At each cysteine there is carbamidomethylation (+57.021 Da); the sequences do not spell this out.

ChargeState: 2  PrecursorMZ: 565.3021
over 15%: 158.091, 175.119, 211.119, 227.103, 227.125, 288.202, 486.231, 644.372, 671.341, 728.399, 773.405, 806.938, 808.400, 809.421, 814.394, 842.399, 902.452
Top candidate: AREELNEIR
P(correct): 0.99
Elemental formula: C46H80N16O17
Theoretical neutral mass: 1128.5887 Da
Precursor error: +0.8 ppm
Explained intensity: 61%
Backbone bonds with an ion: 5 of 8
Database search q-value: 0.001
From protein: Arabinose-proton symporter (araE, P0AE25)
Fragment ions:
- y1-NH3, 158.091
- y1, 175.119
- b2-NH3, 211.119
- y2, 288.202
- b4, 486.231
- y5, 644.372
- y6, 773.405
- b7, 842.399
- y7, 902.452

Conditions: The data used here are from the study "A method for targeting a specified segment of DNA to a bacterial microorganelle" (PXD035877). Species sampled: Escherichia coli. Strep-Tactin XT affinity-purified microcompartments separated by SDS-PAGE; ~5 mm gel bands reduced, alkylated, trypsin digested; nano C18 LC with NanoMate electrospray, Bruker solariX XR FT-ICR, HCD MS/MS, Sequest HT search. Experimental condition: strain: JW0336 (Keio collection, lacI deletion); material: affinity-purified Pdu microcompartments; treatment: L-arabinose induction; dose: 0.4% L-arabinose; time: 1 h induction; medium: M9 minimal medium with 0.2% glucose; extract: SDS-PAGE gel band tryptic digest; method: nanoLC C18, solariX XR FT-ICR, HCD MS/MS. enzyme=trypsin. Fragmentation by HCD.